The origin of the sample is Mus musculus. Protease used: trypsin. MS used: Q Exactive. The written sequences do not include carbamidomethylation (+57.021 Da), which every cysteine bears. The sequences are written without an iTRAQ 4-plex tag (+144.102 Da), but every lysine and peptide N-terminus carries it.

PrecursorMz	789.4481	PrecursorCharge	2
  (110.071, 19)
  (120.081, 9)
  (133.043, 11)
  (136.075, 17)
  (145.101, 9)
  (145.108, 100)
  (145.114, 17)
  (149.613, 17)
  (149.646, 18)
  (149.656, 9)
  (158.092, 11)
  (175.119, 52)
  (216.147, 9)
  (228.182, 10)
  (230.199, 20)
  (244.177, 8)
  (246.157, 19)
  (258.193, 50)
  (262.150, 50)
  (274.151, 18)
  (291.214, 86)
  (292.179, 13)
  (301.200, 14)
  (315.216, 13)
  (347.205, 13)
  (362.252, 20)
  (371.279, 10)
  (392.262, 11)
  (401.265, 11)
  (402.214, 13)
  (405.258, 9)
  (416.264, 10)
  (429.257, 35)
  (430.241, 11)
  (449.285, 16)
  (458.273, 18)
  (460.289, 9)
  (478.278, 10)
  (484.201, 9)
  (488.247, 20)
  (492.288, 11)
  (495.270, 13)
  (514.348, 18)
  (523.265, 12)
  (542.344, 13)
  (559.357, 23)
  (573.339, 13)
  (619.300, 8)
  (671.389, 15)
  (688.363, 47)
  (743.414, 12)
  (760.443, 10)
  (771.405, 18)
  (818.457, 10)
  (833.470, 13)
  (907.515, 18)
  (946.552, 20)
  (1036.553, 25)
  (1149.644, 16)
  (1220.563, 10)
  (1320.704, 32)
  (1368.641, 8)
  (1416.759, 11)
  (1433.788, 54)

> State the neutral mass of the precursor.
1576.882 Da. Working: subtract the proton mass 1.00728 from the m/z, then multiply by 2.

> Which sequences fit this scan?
LGNIEFKPESR [0.99]

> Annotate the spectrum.
175.12 is y1 | 262.15 is y2 | 488.25 is y4 | 760.44 is y5 | 907.52 is y6 | 1036.55 is y7 | 1149.64 is y8 | 1320.70 is y10 | 258.19 is b1 | 315.22 is b2 | 429.26 is b3 | 542.34 is b4 | 671.39 is b5 | 818.46 is b6 | 158.09 is y1-17 | 743.41 is y5-17 | 230.20 is a1 | 401.27 is a3 | 514.35 is a4 | 120.08 is imm F | 145.11 is intact tag

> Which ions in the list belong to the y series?
y1, y2, y4, y5, y6, y7, y8 and y10.

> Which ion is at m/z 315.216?
The peak at m/z 315.216 is assigned to b2, which represents the first 2 residues (LG), charge 1+.

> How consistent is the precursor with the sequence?
m/z calculated: 789.4481. Resulting error: 0.0 ppm.

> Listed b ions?
b1, b2, b3, b4, b5 and b6.